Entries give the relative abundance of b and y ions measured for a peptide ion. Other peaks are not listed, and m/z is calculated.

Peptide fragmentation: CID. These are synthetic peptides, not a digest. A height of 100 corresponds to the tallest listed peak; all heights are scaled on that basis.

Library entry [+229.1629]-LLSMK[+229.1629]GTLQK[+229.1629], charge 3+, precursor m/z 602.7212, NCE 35
[188.642]=4.0 y1^2|[343.254]=27.0 b1|[359.737]=2.0 y4^2|[376.276]=52.0 y1
[388.247]=6.0 y5^2|[456.338]=23.0 b2|[504.334]=19.0 y2|[516.338]=31.0 b5^2
[543.370]=33.0 b3|[544.849]=35.0 b6^2|[566.876]=12.0 y6^2|[595.373]=25.0 b7^2
[617.418]=15.0 y3|[632.397]=39.0 y7^2|[651.915]=33.0 b8^2|[674.411]=8.0 b4
[675.913]=48.0 y8^2|[715.944]=37.0 b9^2|[718.466]=8.0 y4|[732.455]=100.0 y9^2
[775.488]=22.0 y5|[1031.669]=3.0 b5|[1088.690]=2.0 b6|[1189.738]=2.0 b7

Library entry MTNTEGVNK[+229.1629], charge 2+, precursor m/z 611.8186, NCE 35
[233.095]=3.0 b2|[347.138]=3.0 b3|[376.276]=21.0 y1|[388.229]=2.0 y5^2
[438.753]=2.0 y6^2|[448.186]=11.0 b4|[490.319]=100.0 y2|[495.775]=20.0 y7^2
[546.298]=9.0 y8^2|[577.229]=31.0 b5|[589.387]=27.0 y3|[634.250]=4.0 b6
[646.409]=76.0 y4|[733.319]=18.0 b7|[775.451]=20.0 y5|[847.361]=5.0 b8
[876.499]=11.0 y6|[990.542]=3.0 y7

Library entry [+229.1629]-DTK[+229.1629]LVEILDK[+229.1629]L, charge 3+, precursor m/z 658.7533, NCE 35
[345.197]=10.0 b1|[402.255]=12.0 b3^2|[446.245]=3.0 b2|[458.797]=32.0 b4^2
[489.360]=62.0 y2|[508.331]=49.0 b5^2|[529.837]=3.0 y7^2|[572.853]=72.0 b6^2
[586.379]=4.0 y8^2|[604.387]=20.0 y3|[629.395]=60.0 b7^2|[685.937]=25.0 b8^2
[717.471]=29.0 y4|[743.450]=100.0 b9^2|[765.008]=4.0 y9^2|[803.503]=2.0 b3
[815.531]=27.0 y10^2|[830.555]=22.0 y5|[916.587]=3.0 b4|[959.597]=22.0 y6
[1015.655]=3.0 b5|[1058.666]=7.0 y7|[1144.698]=3.0 b6|[1171.750]=3.0 y8
[1257.782]=2.0 b7|[1370.866]=1.0 b8|[1485.893]=1.0 b9

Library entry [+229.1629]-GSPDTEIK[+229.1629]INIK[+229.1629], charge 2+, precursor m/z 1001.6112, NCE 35
[287.192]=2.0 b1|[374.224]=16.0 b2|[376.276]=63.0 y1|[471.276]=5.0 b3
[489.360]=14.0 y2|[586.303]=90.0 b4|[593.918]=11.0 y6^2|[603.403]=43.0 y3
[643.871]=19.0 b8^2|[658.439]=8.0 y7^2|[687.351]=9.0 b5|[700.414]=14.0 b9^2
[708.963]=97.0 y8^2|[716.487]=63.0 y4|[757.435]=57.0 b10^2|[766.477]=2.0 y9^2
[813.977]=45.0 b11^2|[815.003]=44.0 y10^2|[816.394]=33.0 b6|[858.519]=18.0 y11^2
[929.478]=19.0 b7|[1073.745]=26.0 y5|[1186.829]=29.0 y6|[1286.736]=34.0 b8
[1315.871]=7.0 y7|[1399.820]=35.0 b9|[1416.919]=100.0 y8|[1513.863]=20.0 b10
[1531.946]=2.0 y9|[1626.947]=29.0 b11|[1628.999]=33.0 y10|[1716.031]=5.0 y11

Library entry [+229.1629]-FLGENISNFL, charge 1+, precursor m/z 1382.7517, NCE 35
[490.323]=13.0 b2|[547.344]=9.0 b3|[676.387]=34.0 b4|[790.430]=69.0 b5
[903.514]=67.0 b6|[990.546]=33.0 b7|[1006.520]=5.0 y9|[1104.589]=73.0 b8
[1251.657]=100.0 b9

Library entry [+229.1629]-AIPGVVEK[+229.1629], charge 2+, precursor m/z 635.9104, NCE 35
[301.207]=43.0 b1|[376.276]=13.0 y1|[414.291]=66.0 b2|[429.268]=3.0 y6^2
[485.810]=3.0 y7^2|[505.318]=9.0 y2|[568.366]=2.0 b4|[604.387]=12.0 y3
[667.434]=6.0 b5|[703.455]=3.0 y4|[760.477]=5.0 y5|[766.502]=4.0 b6
[857.529]=100.0 y6|[895.545]=7.0 b7|[970.613]=10.0 y7